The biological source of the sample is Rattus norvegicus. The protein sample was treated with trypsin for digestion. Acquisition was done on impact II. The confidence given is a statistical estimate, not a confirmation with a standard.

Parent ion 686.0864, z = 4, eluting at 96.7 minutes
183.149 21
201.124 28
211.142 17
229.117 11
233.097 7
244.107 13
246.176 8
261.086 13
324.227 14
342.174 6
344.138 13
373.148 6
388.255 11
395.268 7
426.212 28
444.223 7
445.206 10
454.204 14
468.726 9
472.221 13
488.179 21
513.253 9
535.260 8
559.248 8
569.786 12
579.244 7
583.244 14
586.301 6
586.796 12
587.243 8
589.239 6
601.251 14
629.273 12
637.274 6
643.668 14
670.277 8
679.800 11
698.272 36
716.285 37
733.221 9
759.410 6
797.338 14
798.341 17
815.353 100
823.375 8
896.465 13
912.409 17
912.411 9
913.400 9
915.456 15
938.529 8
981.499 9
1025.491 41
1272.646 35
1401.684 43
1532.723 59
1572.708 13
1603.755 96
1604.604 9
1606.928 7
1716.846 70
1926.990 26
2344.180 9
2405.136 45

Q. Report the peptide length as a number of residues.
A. 25 amino acid residues.

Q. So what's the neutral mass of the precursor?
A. Computed: 2740.316 Da. Method: (m/z − 1.00728) × 4.

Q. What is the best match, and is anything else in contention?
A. EVGWEDVPIIAMETFGAHSFHAAVK (99%)

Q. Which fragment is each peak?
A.
m/z 183.149: PI-28 internal
m/z 201.124: a2
m/z 211.142: PI internal
m/z 229.117: b2
m/z 244.107: GW internal
m/z 246.176: y2
m/z 324.227: PII internal
m/z 373.148: GWE internal
m/z 388.255: y4
m/z 444.223: a4
m/z 445.206: IAME internal
m/z 454.204: b4-18
m/z 472.221: b4
m/z 488.179: GWED internal
m/z 535.260: y15^3
m/z 583.244: b5-18
m/z 586.301: y11^2
m/z 601.251: b5
m/z 698.272: b6-18
m/z 716.285: b6
m/z 759.410: y7
m/z 797.338: b7-18
m/z 815.353: b7
m/z 896.465: y8
m/z 912.409: b8
m/z 915.456: y17^2
m/z 1025.491: b9
m/z 1272.646: y12
m/z 1401.684: y13
m/z 1532.723: y14
m/z 1603.755: y15
m/z 1716.846: y16
m/z 1926.990: y18